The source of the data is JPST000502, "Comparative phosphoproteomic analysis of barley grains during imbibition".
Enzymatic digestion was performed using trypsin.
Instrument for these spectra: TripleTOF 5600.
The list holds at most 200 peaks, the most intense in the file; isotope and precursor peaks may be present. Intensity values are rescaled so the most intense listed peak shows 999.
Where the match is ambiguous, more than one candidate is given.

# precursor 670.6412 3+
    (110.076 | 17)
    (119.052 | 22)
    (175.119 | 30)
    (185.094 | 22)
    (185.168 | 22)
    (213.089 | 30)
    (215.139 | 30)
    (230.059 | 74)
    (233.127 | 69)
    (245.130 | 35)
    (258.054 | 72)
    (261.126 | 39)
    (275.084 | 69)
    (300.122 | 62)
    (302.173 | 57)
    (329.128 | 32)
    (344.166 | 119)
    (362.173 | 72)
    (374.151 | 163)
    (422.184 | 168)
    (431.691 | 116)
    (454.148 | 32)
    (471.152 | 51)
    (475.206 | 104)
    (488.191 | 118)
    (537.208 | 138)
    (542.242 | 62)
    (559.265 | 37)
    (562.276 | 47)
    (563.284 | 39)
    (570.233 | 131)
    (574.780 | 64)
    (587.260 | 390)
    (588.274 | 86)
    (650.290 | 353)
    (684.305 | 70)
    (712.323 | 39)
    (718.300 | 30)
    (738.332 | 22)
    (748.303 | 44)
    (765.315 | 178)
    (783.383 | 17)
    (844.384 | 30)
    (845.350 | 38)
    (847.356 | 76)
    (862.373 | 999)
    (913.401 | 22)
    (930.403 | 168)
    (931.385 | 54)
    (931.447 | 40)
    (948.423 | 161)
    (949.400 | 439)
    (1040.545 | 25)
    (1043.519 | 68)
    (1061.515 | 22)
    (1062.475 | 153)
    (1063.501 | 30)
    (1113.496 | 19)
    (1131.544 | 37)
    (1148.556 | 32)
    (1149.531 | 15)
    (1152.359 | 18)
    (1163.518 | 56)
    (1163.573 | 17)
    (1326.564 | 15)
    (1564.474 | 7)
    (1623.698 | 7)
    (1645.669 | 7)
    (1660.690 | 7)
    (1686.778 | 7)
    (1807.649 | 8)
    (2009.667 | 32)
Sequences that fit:
* C(+57.02)NVNVPYTISPDIDC(+57.02)SR [firm, 99%]
Chemical formula: C83H132N24O30S2; Calculated mass: 2008.8983 Da; Precursor mass error: +1.7 ppm; Share of listed intensity explained: 77%; Bonds covered: 14 of 16; Residues the ladder does not order: C1-N2, C15-S16
Identified fragments: 175.119 (y1), 185.094 (int. SP), 213.089 (int. PD), 215.139 (int. TI), 258.054 (b2-NH3), 275.084 (b2), 302.173 (int. TIS), 362.173 (int. PYT), 374.151 (b3), 422.184 (y3), 431.691 (y7(2+)), 475.206 (y8(2+)), 488.191 (b4), 537.208 (y4), 559.265 (a5), 570.233 (b5-NH3), 587.260 (b5), 650.290 (y5), 684.305 (b6), 712.323 (y12(2+)), 748.303 (y6-NH3), 765.315 (y6), 845.350 (y7-NH3), 862.373 (y7), 930.403 (b8-H2O), 931.385 (b8-NH3), 948.423 (b8), 949.400 (y8), 1043.519 (b9-H2O), 1061.515 (b9), 1062.475 (y9), 1148.556 (b10), 1163.518 (y10)